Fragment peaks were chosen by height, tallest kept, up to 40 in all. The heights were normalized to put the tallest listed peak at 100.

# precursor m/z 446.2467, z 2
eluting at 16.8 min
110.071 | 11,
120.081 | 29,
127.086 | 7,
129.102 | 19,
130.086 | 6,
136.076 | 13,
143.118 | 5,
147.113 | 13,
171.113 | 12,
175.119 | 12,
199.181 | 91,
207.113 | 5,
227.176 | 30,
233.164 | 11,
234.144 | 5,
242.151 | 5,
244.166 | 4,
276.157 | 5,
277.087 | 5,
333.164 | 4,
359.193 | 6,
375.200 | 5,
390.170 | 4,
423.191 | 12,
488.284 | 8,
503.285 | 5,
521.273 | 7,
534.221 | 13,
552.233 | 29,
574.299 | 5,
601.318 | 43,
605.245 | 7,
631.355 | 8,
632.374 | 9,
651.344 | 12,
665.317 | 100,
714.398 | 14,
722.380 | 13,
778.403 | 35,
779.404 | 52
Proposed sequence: IILEM(ox)EK
Reliability: 65%
Alternatives: LLIEM(ox)EK [30%]
The I/L forms fit the peaks equally well.
Assignments (top candidate):
  665.32 y5
  199.18 a2
  601.32 y5-CH4SO
  778.40 y6
  227.18 b2
  552.23 y4
  129.10 y1-H2O
  534.22 y4-H2O
  147.11 y1
  423.19 y3
  130.09 y1-NH3
  359.19 y3-CH4SO
  276.16 y2
  277.09 int. EM(ox)
  390.17 int. LEM(ox)
  333.16 y5²⁺

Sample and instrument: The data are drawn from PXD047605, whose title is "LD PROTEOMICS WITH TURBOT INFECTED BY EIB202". Sample species: Scophthalmus maximus. Recorded for this sample: material: liver lipid droplets; time: 48 hours post-injection; treatment: PBS injection (control). Proteolysis: trypsin. Instrument: Q Exactive HF, HCD.